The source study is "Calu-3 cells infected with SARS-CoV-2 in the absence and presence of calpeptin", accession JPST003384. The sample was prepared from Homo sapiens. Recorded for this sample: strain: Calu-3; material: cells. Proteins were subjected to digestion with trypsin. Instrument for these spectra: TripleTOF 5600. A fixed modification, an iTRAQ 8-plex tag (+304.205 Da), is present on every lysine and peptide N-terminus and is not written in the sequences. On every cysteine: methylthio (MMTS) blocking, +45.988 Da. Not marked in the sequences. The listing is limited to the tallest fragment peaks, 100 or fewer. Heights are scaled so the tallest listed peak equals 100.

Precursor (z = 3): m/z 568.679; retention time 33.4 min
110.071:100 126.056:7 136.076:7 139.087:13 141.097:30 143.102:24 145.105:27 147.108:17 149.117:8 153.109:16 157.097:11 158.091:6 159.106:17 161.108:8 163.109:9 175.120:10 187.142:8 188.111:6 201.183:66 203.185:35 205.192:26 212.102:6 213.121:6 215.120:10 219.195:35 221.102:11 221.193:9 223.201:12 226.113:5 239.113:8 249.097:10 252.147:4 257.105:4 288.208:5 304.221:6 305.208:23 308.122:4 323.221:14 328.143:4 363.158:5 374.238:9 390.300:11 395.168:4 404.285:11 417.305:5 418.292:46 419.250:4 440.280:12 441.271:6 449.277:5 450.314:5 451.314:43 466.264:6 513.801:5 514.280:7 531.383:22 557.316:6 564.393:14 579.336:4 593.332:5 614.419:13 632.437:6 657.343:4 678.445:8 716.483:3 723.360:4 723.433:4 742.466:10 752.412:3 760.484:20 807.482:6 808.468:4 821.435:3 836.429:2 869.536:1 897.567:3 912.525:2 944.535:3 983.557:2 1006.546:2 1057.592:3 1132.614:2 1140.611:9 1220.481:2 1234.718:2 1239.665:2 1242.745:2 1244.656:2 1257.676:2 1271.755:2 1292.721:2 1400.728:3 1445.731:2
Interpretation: LLTQHENIK
Reliability: 0.99
PTMs: only the fixed ones | Chemical formula: C62[13C]14H130N20[15N]2O21 | Calculated mass: 1703.0191 Da | Explained intensity: 34% | Measured neutral mass: 1703.015 Da | Stretches of unproven order: none
What each peak is: imm. H (110.071); a1 (390.300); internal QHE (395.168); b1 (418.292); b5-18(2+) (440.280); b5(2+) (449.277); y1 (451.314); b6(2+) (513.801); b2 (531.383); y2 (564.393); b3-18 (614.419); b3 (632.437); y3 (678.445); b4-18 (742.466); b4 (760.484); y4 (807.482); y5 (944.535); b7 (1140.611)